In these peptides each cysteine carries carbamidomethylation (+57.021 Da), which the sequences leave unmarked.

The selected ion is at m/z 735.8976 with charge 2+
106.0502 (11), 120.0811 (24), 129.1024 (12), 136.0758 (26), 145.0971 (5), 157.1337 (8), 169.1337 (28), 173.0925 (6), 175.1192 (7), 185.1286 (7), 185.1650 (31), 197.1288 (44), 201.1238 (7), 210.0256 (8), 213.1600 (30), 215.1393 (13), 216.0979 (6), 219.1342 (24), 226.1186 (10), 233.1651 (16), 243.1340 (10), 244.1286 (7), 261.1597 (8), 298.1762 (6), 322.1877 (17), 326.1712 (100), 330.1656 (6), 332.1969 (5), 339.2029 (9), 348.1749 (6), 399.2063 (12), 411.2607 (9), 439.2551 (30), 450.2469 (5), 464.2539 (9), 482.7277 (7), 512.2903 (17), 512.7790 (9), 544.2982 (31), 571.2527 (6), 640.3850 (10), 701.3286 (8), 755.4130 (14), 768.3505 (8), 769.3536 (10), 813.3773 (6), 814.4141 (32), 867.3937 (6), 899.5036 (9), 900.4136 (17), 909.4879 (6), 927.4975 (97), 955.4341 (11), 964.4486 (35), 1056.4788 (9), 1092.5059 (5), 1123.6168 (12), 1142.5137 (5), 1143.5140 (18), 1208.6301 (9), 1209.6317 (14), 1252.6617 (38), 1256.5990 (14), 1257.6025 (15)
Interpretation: TADKPGMIIPVEIS
Probability: 0.99
Other possibilities: none in contention
Mods: none
Precursor mass error: +0.5 ppm
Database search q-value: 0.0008
Protein: Large ribosomal subunit protein uL11 (rplK, P36237)
Position in protein: 46-59
Taxon: Synechocystis sp.
Matched peaks: {"106.0502": "y1", "145.0971": "a2", "173.0925": "b2", "201.1238": "y2-H2O", "219.1342": "y2", "326.1712": "internal-PVE", "330.1656": "y3-H2O", "348.1749": "y3", "399.2063": "internal-PGMI", "439.2551": "internal-IPVE", "464.2539": "b9++", "512.2903": "internal-PGMII", "512.7790": "b10++", "544.2982": "y5", "701.3286": "b7", "814.4141": "b8", "899.5036": "a9", "909.4879": "b9-H2O", "927.4975": "b9", "1123.6168": "b11", "1252.6617": "b12"}

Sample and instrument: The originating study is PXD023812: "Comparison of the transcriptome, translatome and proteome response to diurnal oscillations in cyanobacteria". The biological material was derived from Synechocystis sp. PCC 6803 substr. GT-I. Conditions of this sample: strain: PCC 6803 substrain GT-I; material: cells; medium: BG-11; setting: turbidostat photobioreactor, artificial day-night light regime, 7% CO2. Digested with trypsin. Precursors were fragmented using HCD; instrument: Q Exactive HF.